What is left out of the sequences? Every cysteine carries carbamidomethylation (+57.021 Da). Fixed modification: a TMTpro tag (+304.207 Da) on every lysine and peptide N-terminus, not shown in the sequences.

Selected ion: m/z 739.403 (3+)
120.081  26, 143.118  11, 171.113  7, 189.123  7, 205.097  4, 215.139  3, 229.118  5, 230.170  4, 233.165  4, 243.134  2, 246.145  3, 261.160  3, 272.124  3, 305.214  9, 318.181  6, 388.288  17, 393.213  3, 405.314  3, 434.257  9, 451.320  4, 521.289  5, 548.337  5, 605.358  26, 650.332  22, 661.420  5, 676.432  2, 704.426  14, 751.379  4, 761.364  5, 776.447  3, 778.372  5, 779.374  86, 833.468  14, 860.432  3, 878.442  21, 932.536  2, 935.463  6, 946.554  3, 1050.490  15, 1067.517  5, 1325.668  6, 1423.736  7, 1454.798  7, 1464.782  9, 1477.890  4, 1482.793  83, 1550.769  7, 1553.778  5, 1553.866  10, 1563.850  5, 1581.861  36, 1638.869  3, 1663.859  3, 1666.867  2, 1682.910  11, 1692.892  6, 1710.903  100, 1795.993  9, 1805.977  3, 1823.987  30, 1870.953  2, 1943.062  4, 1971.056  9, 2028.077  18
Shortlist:
1. ESEEVGDKVELFGLG: 99%
Chemical formula: C86[13C]14H160N18[15N]4O33 | Intensity explained: 86% | Cleavages seen: 13 of 14 | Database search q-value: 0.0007 | Protein's organism: Rattus norvegicus | Precursor neutral mass: 2215.187 Da | Cleavage: one end was not made by the enzyme | Stretches of unproven order: L14-G15
Fragment ions: 189.123 is y2, 246.145 is y3, 393.213 is y4, 434.257 is b1, 521.289 is b2, 650.332 is b3, 779.374 is b4, 878.442 is b5, 935.463 is b6, 1050.490 is b7, 1482.793 is b8, 1581.861 is b9, 1710.903 is b10, 1823.987 is b11, 1971.056 is b12, 2028.077 is b13, 171.113 is y2-H2O, 761.364 is b4-H2O, 860.432 is b5-H2O, 1464.782 is b8-H2O, 1563.850 is b9-H2O, 1692.892 is b10-H2O, 1805.977 is b11-H2O, 751.379 is a4, 1454.798 is a8, 1553.866 is a9, 1682.910 is a10, 1795.993 is a11, 1943.062 is a12, 205.097 is int. FG, 215.139 is int. EL-CO, 229.118 is int. EV, 233.165 is int. LF-CO, 243.134 is int. EL, 261.160 is int. LF, 272.124 is int. VGD, 318.181 is int. LFG, 548.337 is int. DK, 605.358 is int. GDK, 661.420 is int. KVE, 704.426 is int. VGDK, 776.447 is int. DKVE, 120.081 is immonium F, 305.214 is intact tag

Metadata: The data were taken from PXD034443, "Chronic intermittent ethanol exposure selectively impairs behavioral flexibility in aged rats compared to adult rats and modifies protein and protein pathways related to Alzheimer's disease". Organism(s): Rattus norvegicus. Sample details: material: hippocampus; time: aged (70 weeks old at start); tmt mix: ethanol gavage and water gavage rats; fraction: 18. Protein digestion was performed with trypsin. Mass spectrometer: Q Exactive HF.